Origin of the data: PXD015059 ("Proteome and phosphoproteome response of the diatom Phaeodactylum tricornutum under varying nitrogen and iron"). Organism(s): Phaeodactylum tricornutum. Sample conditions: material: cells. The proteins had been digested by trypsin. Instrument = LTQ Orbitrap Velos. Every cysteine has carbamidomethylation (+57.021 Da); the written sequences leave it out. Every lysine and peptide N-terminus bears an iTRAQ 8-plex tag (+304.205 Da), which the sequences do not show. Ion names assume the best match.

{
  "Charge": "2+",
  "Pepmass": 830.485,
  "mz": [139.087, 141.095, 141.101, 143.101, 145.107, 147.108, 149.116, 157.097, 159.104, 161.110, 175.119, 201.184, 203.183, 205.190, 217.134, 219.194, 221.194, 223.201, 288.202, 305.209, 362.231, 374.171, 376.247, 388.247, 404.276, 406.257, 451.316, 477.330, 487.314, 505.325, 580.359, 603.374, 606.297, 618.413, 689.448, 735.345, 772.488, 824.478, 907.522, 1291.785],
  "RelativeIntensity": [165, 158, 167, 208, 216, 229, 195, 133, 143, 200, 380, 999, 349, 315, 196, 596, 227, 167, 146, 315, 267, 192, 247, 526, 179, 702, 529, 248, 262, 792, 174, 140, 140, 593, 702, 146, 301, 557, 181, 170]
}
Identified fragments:
y1	451.316
y2	580.359
y4	824.478
b1	406.257
b2	505.325
b3	618.413
b4	689.448
b2-H2O	487.314
b5-CH4SO	772.488
a2	477.330
int PFQ(+0.98)	374.171
whole tag	305.209
Putative peptide: TVLAM(+15.99)PFQ(+0.98)K
Match probability: 99%
Mods: oxidation on M5 and deamidation on Q8
Calculated mass: 1658.9527 Da
Intensity explained: 43%
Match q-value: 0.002
Taxon: Phaeodactylum tricornutum
Order not fixed by the main ion series: P6-F7